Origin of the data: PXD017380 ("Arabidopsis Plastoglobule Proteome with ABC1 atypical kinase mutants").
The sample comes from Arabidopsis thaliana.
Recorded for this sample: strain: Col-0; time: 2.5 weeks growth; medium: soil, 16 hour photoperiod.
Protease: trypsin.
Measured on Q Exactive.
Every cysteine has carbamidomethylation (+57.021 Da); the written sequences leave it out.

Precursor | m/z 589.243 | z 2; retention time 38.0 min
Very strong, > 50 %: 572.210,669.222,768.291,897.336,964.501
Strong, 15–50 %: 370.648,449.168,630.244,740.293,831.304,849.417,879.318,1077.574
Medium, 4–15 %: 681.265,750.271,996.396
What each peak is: 669.222 (b5), 768.291 (b6 +V), 897.336 (b7 +E), 996.396 (b8 +V), 750.271 (b6-H2O), 879.318 (b7-H2O), 740.293 (a6)
Peptide call: SEQWNVEVY + an aluminium ion in place of three protons (+23.958 Da) (site open) (0.90)
Observed mass: 1176.471 Da